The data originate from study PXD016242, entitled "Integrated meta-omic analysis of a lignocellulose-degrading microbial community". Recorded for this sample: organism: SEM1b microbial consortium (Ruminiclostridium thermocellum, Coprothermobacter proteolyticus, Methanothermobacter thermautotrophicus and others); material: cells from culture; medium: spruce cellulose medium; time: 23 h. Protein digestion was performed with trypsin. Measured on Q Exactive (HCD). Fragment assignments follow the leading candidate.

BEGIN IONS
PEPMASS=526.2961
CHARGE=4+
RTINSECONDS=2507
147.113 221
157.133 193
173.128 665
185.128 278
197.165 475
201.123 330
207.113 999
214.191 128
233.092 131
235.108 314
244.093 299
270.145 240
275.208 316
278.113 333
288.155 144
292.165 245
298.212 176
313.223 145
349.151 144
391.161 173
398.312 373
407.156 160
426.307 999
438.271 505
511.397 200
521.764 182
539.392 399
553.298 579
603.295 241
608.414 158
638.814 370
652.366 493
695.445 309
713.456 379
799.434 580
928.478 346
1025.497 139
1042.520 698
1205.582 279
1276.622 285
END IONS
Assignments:
  147.113 y1
  275.208 y2
  438.271 y3
  553.298 y4
  652.366 y5
  799.434 y6
  928.478 y7
  1042.520 y8
  521.764 y8^2
  1205.582 y9
  603.295 y9^2
  1276.622 y10
  638.814 y10^2
  313.223 b3
  426.307 b4
  539.392 b5
  713.456 b7
  1025.497 y8-NH3
  608.414 b6-H2O
  695.445 b7-H2O
  214.191 a2
  398.312 a4
  511.397 a5
  157.133 int(IA-CO)
  173.128 int(LS-CO)
  185.128 int(IA)
  201.123 int(LS)
  207.113 int(AY-CO)
  235.108 int(AY)
  244.093 int(NE)
  270.145 int(LSS-H2O)
  278.113 int(YN)
  288.155 int(LSS)
  292.165 int(YK)
  298.212 int(IAI)
  349.151 int(AYN)
  391.161 int(NEF)
  407.156 int(YNE)
Leading candidate: KIAILSSIAYNEFVDYKK (prob. 99%)
Formula: C99H156N22O28
Calculated monoisotopic mass: 2101.1459 Da
Protein: Homoserine dehydrogenase (Cthe_1376, A3DF79)
Organism: Acetivibrio thermocellus
Neutral mass: 2101.155 Da
Order not fixed by the main ion series: K1-A3